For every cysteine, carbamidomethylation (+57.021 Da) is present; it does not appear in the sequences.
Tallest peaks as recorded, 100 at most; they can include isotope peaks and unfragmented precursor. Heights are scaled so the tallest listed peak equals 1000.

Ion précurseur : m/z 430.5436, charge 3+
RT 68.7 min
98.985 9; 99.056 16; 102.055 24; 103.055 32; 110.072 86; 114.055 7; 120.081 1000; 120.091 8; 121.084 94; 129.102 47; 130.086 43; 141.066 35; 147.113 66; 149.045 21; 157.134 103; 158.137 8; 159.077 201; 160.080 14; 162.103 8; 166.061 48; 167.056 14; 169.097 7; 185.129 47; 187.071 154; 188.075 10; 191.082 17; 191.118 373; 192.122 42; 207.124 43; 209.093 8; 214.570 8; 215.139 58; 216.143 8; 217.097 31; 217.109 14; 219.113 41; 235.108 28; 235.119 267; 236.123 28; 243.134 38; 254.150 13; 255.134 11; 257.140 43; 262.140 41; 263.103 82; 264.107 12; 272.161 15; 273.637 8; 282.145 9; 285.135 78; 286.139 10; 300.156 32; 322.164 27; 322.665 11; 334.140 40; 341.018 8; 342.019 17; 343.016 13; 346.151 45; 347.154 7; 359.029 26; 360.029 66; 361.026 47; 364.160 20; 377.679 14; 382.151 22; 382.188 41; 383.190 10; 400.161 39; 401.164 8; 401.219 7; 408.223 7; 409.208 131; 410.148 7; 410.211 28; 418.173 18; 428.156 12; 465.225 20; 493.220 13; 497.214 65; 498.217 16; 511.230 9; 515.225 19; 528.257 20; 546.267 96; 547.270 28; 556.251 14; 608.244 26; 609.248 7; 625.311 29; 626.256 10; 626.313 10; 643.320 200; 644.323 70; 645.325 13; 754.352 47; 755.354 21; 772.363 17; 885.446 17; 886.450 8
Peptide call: AFDALEPHFDK, 0.99
Mods: none | Molecular formula: C60H84N14O18 | Precursor error: +0.1 ppm | Explained intensity: 86% | Cleavages seen: 9 of 10 | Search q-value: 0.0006 | Source protein: Superoxide dismutase [Mn/Fe] 1 (sodA, P0A0J1) | Protein positions: 11-21 | Species: Staphylococcus aureus | Observed mass: 1288.609 Da | Cleavage: one end was not made by the enzyme
Ions assigned: imm(E) (102.055) | imm(H) (110.072) | imm(F) (120.081) | imm(F) iso1 (121.084) | y1-H2O (129.102) | y1-NH3 (130.086) | y1 (147.113) | int. AL-CO (157.134) | int. AL-CO iso1 (158.137) | int. DA-CO (159.077) | int. DA-CO iso1 (160.080) | int. AL (185.129) | int. DA (187.071) | int. DA iso1 (188.075) | a2 (191.118) | a2 iso1 (192.122) | int. PH-CO (207.124) | int. LE-CO (215.139) | int. LE-CO iso1 (216.143) | b2 (219.113) | int. FD-CO (235.108) | int. PH (235.119) | int. PH iso1 (236.123) | int. LE (243.134) | int. HF-CO (257.140) | y2 (262.140) | int. FD (263.103) | int. FD iso1 (264.107) | y4++ (273.637) | int. HF (285.135) | int. HF iso1 (286.139) | int. DAL (300.156) | y5++ (322.164) | y5++ iso1 (322.665) | b3 (334.140) | int. EPH-H2O (346.151) | int. EPH-H2O iso1 (347.154) | int. EPH (364.160) | y6-H2O++ (377.679) | int. PHF (382.188) | int. PHF iso1 (383.190) | int. HFD (400.161) | int. HFD iso1 (401.164) | y3 (409.208) | y3 iso1 (410.211) | int. PHFD (497.214) | int. PHFD iso1 (498.217) | int. EPHF (511.230) | y4-H2O (528.257) | y4 (546.267) | y4 iso1 (547.270) | y5-H2O (625.311) | y5-H2O iso1 (626.313) | y5 (643.320) | y5 iso1 (644.323) | y5 iso2 (645.325) | y6-H2O (754.352) | y6-H2O iso1 (755.354) | y6 (772.363) | y7 (885.446) | y7 iso1 (886.450)

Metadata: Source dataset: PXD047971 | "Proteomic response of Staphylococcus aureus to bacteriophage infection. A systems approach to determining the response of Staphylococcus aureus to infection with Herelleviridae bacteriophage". The sample originates from Staphylococcus aureus. Experimental condition: strain: SA191REV (sequence type 239); material: cells; medium: LB. Protein cleavage by trypsin. Acquisition instrument: Q Exactive HF.